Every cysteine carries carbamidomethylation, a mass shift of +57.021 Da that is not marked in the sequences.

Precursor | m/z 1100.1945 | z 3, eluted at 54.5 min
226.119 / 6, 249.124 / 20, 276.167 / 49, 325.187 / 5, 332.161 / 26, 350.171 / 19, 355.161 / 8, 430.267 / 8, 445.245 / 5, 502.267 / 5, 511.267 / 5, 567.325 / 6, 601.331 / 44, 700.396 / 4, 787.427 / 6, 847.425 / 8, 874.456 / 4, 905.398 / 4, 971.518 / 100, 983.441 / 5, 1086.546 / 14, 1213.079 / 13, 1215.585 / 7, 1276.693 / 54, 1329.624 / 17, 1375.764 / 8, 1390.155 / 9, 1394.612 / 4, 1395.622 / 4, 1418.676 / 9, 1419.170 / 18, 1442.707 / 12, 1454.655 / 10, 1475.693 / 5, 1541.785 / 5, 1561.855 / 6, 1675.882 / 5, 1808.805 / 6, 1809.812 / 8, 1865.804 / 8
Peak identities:
m/z 226.119: internal-PQ
m/z 249.124: b2
m/z 276.167: y2
m/z 325.187: internal-PNI
m/z 332.161: b3-18
m/z 350.171: b3
m/z 355.161: internal-PQE
m/z 445.245: b4-18
m/z 502.267: b5-18
m/z 601.331: y5
m/z 700.396: y6
m/z 787.427: y7
m/z 874.456: y8
m/z 971.518: y9
m/z 1086.546: y10
m/z 1215.585: y11
m/z 1329.624: y12
m/z 1390.155: y24^2
m/z 1418.676: y25^2
m/z 1419.170: y25^2 iso1
m/z 1442.707: y13
m/z 1541.785: y14
Suggested sequence: TFTLGPQEPNIDHCFVLNEDPSSVPLDTR (prob. 99%)
Mods: only the fixed ones | Theoretical neutral mass: 3297.5612 Da | Mass error: +0.1 ppm | Matched intensity: 70% | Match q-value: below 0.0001 | Neutral mass: 3297.562 Da
Probable second peptide in the scan: ITTPINWVPGEDVIVHPSVK [z=2] - y4 430.267, y5 567.325, y12 1276.693, y13 1375.764, y15 1675.882

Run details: Sample from Fusarium graminearum. The study characterises heat shock-induced stress granule-like structures in the wheat pathogen Fusarium graminearum, using purification followed by RNA-seq and proteomics. Proteins in the stress granule-enriched fraction were compared with whole-cell lysate under heat shock to find putative stress granule components, such as the mRNA export factor FgYra1. Sample conditions: extract: stress granule-enriched fraction. enzyme=trypsin. Tandem mass spectra were obtained on Q Exactive.